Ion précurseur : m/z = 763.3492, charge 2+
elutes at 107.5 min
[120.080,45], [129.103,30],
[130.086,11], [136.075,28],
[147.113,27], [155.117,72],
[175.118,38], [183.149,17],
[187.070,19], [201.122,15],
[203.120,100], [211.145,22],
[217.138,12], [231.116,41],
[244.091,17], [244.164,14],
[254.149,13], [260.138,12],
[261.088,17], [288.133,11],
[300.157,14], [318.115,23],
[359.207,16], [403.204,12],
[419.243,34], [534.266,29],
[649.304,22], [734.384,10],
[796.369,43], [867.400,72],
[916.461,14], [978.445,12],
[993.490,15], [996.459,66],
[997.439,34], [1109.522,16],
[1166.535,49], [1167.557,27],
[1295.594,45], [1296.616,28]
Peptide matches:
#1 VMEGLEAFDDLMR (very high)
Formula: C65H104N16O22S2; Intensity explained: 58%; Cleavages seen: 10 of 12; Observed mass: 1524.684 Da; Stretches of unproven order: V1-M2, L11-M12
What each peak is: {"203.120": "a2", "867.400": "y7", "996.459": "y8", "1166.535": "y10", "1295.594": "y11", "120.080": "imm. F", "796.369": "y6", "231.116": "b2", "175.118": "y1", "419.243": "y3", "534.266": "y4", "649.304": "y5", "187.070": "internal EG", "261.088": "internal ME", "1109.522": "y9", "300.157": "internal EGL", "978.445": "y8-H2O"}

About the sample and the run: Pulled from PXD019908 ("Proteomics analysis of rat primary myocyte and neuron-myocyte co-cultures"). Species of origin: Rattus norvegicus. The sample was digested using trypsin. Mass spectrometer used: Q Exactive.